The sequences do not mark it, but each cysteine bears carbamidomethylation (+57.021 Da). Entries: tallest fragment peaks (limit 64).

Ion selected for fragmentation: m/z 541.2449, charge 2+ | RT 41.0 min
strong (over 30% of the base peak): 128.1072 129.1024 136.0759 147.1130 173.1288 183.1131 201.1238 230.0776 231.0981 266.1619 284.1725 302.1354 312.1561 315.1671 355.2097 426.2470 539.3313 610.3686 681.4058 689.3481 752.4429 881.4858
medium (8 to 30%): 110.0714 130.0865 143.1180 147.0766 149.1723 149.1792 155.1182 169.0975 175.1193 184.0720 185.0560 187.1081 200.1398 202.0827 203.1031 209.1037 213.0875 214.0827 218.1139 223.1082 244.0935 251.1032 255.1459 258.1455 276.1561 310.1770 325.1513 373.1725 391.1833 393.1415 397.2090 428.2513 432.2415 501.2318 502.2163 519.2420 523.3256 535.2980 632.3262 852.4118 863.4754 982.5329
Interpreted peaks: 129.1024 -> y1-H2O, 130.0865 -> y1-NH3, 136.0759 -> imm. Y, 147.1130 -> y1, 202.0827 -> a2, 230.0776 -> b2, 258.1455 -> y2-H2O, 276.1561 -> y2, 373.1725 -> y3-H2O, 391.1833 -> y3, 393.1415 -> b3, 501.2318 -> y4-H2O, 502.2163 -> y4-NH3, 519.2420 -> y4, 632.3262 -> y5, 689.3481 -> y6, 852.4118 -> y7
Peptide call: NDYGIQDEK
Conf.: secure
PTMs: none
Precursor mass error: +2.7 ppm
Explained intensity: 28%
Backbone bonds with an ion: 7 of 8
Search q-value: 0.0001
Protein: Uncharacterized protein (HMPREF0397_1815, D5RF29)
Protein positions: 89-97
Organism: Fusobacterium nucleatum
Neutral mass: 1080.475 Da
Likely also present: VTEAAALAAHK (2+, m/z 541.30): 201.1238 -> b2, 284.1725 -> y2, 355.2097 -> y3, 426.2470 -> y4, 539.3313 -> y5, 610.3686 -> y6, 681.4058 -> y7, 752.4429 -> y8, 881.4858 -> y9, 982.5329 -> y10

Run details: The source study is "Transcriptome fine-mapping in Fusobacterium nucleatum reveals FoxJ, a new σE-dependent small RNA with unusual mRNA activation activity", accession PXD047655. The sample was taken from Fusobacterium nucleatum subsp. nucleatum ATCC 23726. Recorded for this sample: strain: ATCC 23726; material: cells; genome: NZ_CP028109.1. The protease here was trypsin. Mass spectrometer Orbitrap Fusion, fragmentation HCD.